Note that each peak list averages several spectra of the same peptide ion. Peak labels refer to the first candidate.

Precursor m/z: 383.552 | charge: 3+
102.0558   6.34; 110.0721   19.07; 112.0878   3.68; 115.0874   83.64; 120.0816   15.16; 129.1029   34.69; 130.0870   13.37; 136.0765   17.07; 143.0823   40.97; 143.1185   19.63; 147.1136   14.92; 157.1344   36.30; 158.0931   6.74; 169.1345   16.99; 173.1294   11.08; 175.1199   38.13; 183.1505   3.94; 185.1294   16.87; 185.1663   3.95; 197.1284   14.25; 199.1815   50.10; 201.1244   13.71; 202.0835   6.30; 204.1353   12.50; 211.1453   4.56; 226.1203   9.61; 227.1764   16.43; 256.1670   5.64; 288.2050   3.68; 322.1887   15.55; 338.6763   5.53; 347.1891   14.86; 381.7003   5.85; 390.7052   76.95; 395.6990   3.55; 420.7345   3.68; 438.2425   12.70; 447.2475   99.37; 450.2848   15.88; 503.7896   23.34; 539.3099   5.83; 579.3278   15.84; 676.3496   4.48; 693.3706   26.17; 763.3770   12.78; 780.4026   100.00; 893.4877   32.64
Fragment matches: 780.4026 y6+; 447.2475 y7++; 115.0874 a2+; 390.7052 y6++; 199.1815 internal-IL-CO; 143.0823 b2+; 175.1199 y1+; 157.1344 internal-AI-CO; 893.4877 y7+; 693.3706 y5+; 503.7896 y8++; 185.1294 internal-AI; 227.1764 internal-IL; 450.2848 y3+; 579.3278 y4+; 322.1887 y2+; 120.0816 immonium F; 347.1891 y5++; 201.1244 internal-LS; 763.3770 y6-NH3+; 438.2425 y7-H2O++; 173.1294 internal-LS-CO; 158.0931 y1-NH3+; 102.0558 immonium E; 202.0835 internal-SN; 381.7003 y6-H2O++; 539.3099 y9++; 256.1670 b3+; 338.6763 y5-NH3++; 676.3496 y5-NH3+; 112.0878 immonium R-NH3
Peptide: AAILSNEKFR (prob. 0.99)
Modified residues: none | Bonds covered: 9 of 9 | Protein's organism: Escherichia coli | Residues the ladder does not order: none

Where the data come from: Sampled organism(s): Escherichia coli. Spectra were acquired by HCD fragmentation.